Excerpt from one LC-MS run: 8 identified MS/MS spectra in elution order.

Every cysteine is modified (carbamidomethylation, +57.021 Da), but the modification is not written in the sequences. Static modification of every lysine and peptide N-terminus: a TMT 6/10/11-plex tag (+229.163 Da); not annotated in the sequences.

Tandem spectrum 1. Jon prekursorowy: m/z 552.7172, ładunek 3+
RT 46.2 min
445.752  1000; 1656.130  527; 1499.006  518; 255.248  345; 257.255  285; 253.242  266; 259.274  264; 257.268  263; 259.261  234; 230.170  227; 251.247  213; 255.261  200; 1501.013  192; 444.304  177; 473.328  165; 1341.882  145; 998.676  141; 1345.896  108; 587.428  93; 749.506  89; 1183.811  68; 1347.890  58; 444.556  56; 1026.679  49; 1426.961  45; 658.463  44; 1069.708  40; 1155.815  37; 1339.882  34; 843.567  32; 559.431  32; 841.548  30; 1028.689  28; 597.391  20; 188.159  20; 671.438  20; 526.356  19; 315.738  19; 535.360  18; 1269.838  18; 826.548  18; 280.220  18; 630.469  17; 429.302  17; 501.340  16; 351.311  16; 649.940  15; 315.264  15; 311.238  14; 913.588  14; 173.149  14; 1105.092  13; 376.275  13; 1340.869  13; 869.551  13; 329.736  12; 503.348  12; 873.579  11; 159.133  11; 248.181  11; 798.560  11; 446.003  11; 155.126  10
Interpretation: KAPAKPK
Match probability: 90%
Close rivals: none found
Error: +1.7 ppm
Backbone bonds with an ion: 5 of 6
Protein's organism: Cyprinodon variegatus
Fragment matches: 230.17 = whole tag, 329.74 = b2^2, 376.28 = y1, 473.33 = y2, 535.36 = y6^2, 559.43 = a1, 587.43 = b1, 630.47 = a2, 658.46 = b2, 798.56 = a4, 826.55 = b4, 998.68 = y5, 1069.71 = y6, 1155.82 = a5, 1183.81 = b5, 1656.13 = parent

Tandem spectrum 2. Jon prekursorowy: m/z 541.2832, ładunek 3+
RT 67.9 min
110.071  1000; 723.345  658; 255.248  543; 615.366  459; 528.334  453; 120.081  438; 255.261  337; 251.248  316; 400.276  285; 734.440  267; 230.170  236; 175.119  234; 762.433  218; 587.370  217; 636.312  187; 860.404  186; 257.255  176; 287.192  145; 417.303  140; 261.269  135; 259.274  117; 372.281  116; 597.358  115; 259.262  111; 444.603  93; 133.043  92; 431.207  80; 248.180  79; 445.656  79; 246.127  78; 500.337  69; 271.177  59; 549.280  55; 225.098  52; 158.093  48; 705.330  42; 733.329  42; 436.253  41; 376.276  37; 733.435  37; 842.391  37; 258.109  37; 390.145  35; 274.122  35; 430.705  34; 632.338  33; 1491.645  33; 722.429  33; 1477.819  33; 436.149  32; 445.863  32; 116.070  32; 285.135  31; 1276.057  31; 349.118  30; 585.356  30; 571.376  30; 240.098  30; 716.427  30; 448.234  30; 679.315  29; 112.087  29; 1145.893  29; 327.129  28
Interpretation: GLQSFHSSTCIR
Match probability: 99%
Close rivals: none found
Error: +2.0 ppm
Backbone bonds with an ion: 10 of 11
Protein's organism: Cyprinodon variegatus
Fragment matches: 110.07 = immonium H, 112.09 = immonium R-NH3, 120.08 = immonium F, 133.04 = immonium C(cam), 158.09 = y1-NH3, 175.12 = y1, 225.10 = int. HS, 230.17 = whole tag, 246.13 = int. CI-CO, 271.18 = y2-NH3, 274.12 = int. CI, 285.14 = int. FH, 287.19 = b1, 349.12 = int. STC, 372.28 = a2, 400.28 = b2, 430.71 = y7^2, 431.21 = y3-NH3, 436.15 = int. SSTC, 448.23 = y3, 500.34 = a3, 528.33 = b3, 549.28 = y4, 587.37 = a4, 597.36 = b4-H2O, 615.37 = b4, 636.31 = y5, 705.33 = y6-H2O, 723.35 = y6, 734.44 = a5, 762.43 = b5, 842.39 = y7-H2O, 860.40 = y7

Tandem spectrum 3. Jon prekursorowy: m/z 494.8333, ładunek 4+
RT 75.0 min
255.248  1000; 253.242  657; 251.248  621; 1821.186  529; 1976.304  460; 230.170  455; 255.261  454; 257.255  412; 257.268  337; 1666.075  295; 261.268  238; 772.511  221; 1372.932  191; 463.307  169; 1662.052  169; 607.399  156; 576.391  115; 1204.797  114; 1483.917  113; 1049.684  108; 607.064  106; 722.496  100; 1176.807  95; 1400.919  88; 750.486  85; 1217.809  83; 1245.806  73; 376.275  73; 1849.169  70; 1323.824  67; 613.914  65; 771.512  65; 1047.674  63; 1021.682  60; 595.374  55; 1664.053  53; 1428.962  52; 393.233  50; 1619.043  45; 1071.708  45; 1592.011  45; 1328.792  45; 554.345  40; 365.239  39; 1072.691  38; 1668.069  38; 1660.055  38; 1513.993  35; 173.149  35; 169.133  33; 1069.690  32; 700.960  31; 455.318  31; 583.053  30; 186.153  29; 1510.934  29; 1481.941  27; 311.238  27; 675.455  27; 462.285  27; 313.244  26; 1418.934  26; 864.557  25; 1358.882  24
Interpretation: YKPKPVISK
Match probability: 90%
Close rivals: none found
Error: +1.8 ppm
Backbone bonds with an ion: 7 of 8
Protein's organism: Cyprinodon variegatus
Fragment matches: 230.17 = whole tag, 365.24 = a1, 376.28 = y1, 393.23 = b1, 463.31 = y2, 576.39 = y3, 613.91 = y7^2, 675.46 = y4, 700.96 = b6^2, 722.50 = a2, 750.49 = b2, 772.51 = y5, 1176.81 = a4, 1204.80 = b4, 1372.93 = a6, 1400.92 = b6, 1513.99 = b7, 1976.30 = parent

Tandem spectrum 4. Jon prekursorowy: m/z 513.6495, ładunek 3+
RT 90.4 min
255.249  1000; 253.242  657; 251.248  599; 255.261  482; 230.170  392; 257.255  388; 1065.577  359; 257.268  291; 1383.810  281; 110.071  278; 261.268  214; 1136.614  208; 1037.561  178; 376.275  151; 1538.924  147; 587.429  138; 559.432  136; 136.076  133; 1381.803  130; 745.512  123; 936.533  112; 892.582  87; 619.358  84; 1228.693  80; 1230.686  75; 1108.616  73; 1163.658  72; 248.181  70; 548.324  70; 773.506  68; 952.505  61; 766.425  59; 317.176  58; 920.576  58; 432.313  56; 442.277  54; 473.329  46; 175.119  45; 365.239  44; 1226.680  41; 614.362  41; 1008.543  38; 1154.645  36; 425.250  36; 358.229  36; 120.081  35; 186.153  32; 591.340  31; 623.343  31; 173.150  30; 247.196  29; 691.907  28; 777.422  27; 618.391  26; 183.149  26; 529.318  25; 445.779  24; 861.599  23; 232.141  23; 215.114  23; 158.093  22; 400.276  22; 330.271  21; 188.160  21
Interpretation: KWFAGDK
Match probability: 90%
Close rivals: none found
Error: +2.7 ppm
Backbone bonds with an ion: 5 of 6
Fragment matches: 120.08 = immonium F, 230.17 = whole tag, 376.28 = y1, 548.32 = y3, 559.43 = a1, 587.43 = b1, 619.36 = y4, 745.51 = a2, 766.43 = y5, 773.51 = b2, 892.58 = a3, 920.58 = b3, 952.51 = y6, 1163.66 = b6, 1538.92 = parent

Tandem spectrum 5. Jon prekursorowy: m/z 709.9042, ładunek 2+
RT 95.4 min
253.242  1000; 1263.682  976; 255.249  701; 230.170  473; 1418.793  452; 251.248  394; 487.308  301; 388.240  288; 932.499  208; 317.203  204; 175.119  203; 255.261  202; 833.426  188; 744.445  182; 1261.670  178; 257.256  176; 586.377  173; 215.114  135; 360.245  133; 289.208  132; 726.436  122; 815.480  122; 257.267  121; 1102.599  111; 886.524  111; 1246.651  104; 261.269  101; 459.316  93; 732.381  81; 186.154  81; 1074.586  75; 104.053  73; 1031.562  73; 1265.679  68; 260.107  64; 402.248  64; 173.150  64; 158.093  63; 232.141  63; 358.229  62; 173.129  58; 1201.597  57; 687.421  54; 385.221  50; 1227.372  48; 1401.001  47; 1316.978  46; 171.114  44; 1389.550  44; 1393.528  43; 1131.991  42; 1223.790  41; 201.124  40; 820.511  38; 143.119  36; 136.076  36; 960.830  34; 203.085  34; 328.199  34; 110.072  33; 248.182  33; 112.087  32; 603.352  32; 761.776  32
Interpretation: SAVVTGAAMGIGR
Match probability: 99%
Close rivals: none found
Error: +1.7 ppm
Backbone bonds with an ion: 12 of 12
Protein's organism: Cyprinodon variegatus
Fragment matches: 104.05 = immonium M, 112.09 = immonium R-NH3, 158.09 = y1-NH3, 175.12 = y1, 215.11 = y2-NH3, 230.17 = whole tag, 232.14 = y2, 260.11 = int. AMG, 289.21 = a1, 317.20 = b1, 328.20 = y3-NH3, 360.25 = a2, 385.22 = y4-NH3, 388.24 = b2, 402.25 = y4, 459.32 = a3, 487.31 = b3, 586.38 = b4, 687.42 = b5, 726.44 = b6-H2O, 732.38 = y8, 744.45 = b6, 815.48 = b7, 833.43 = y9, 886.52 = b8, 932.50 = y10, 1031.56 = y11, 1074.59 = b10, 1102.60 = y12, 1418.79 = parent

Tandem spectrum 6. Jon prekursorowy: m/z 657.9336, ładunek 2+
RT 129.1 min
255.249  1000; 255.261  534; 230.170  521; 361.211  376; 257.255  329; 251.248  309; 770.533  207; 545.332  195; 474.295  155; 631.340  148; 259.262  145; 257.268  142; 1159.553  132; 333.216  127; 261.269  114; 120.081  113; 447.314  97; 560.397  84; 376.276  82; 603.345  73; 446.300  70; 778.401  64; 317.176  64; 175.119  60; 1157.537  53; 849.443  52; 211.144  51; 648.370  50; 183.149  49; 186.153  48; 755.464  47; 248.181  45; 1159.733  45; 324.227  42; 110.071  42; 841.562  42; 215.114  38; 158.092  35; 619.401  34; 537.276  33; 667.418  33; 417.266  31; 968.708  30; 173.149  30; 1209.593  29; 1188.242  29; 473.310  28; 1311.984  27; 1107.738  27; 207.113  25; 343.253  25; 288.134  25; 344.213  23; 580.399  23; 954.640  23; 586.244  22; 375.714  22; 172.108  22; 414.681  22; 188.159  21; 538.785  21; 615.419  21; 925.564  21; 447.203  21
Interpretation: MIAPILAK
Match probability: 99%
Close rivals: none found
Error: +1.2 ppm
Backbone bonds with an ion: 6 of 7
Protein's organism: Cyprinodon variegatus
Fragment matches: 230.17 = whole tag, 324.23 = int. PIL, 333.22 = a1, 361.21 = b1, 376.28 = y1, 446.30 = a2, 447.31 = y2, 474.30 = b2, 545.33 = b3, 560.40 = y3, 755.46 = b5, 770.53 = y5, 841.56 = y6

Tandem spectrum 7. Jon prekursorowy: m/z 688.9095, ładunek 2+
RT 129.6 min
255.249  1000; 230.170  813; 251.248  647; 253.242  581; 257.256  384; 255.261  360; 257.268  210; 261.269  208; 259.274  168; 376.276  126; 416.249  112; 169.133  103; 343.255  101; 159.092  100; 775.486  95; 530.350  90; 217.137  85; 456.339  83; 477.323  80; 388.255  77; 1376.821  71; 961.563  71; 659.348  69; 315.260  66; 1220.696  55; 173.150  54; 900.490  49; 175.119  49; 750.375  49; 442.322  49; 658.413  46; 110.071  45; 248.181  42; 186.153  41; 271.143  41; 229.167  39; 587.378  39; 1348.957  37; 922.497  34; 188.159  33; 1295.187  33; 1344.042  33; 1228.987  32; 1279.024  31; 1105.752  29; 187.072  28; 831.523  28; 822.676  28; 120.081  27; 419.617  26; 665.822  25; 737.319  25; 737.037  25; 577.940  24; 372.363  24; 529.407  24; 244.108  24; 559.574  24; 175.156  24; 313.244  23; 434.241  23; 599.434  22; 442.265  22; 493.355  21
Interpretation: WWGLQTK
Match probability: 90%
Close rivals: none found
Error: +1.9 ppm
Backbone bonds with an ion: 5 of 6
Fragment matches: 159.09 = immonium W, 230.17 = whole tag, 376.28 = y1, 388.26 = a1, 416.25 = b1, 477.32 = y2, 659.35 = b3, 775.49 = y5, 900.49 = b5, 961.56 = y6

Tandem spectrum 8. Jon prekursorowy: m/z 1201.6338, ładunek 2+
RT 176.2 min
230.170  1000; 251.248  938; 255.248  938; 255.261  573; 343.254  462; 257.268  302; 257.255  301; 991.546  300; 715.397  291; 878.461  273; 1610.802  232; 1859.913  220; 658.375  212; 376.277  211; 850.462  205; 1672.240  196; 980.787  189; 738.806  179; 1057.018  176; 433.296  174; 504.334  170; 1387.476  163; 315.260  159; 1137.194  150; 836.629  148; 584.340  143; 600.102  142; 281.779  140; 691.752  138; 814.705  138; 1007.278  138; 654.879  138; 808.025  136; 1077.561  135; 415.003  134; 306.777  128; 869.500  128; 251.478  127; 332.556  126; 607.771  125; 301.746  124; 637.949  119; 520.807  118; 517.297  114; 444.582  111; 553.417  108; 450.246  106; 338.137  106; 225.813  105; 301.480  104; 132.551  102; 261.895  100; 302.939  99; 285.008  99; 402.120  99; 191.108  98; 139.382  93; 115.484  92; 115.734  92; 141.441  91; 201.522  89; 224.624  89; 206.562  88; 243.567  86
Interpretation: LWEGYLFNMGSGSNLAGK
Match probability: 90%
Close rivals: none found
Error: +1.0 ppm
Backbone bonds with an ion: 8 of 17
Protein's organism: Cyprinodon variegatus
Fragment matches: 230.17 = whole tag, 315.26 = a1, 343.25 = b1, 376.28 = y1, 433.30 = y2, 504.33 = y3, 658.38 = b3, 715.40 = b4, 850.46 = a5, 878.46 = b5, 991.55 = b6

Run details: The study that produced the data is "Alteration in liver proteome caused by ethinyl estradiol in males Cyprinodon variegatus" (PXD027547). Material from Cyprinodon variegatus was analysed. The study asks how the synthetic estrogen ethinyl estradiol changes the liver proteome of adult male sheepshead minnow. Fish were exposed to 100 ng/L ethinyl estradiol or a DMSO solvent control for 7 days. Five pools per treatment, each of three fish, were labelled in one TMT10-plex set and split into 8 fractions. Sample conditions: run type: fraction series; material: liver; sex: male; TMT mix: 5 ethinyl estradiol 100 ng/L pools and 5 solvent control (DMSO) pools; time: 7 days exposure. Protease for the digest: trypsin. The experiment used LTQ Orbitrap Elite as its mass spectrometer.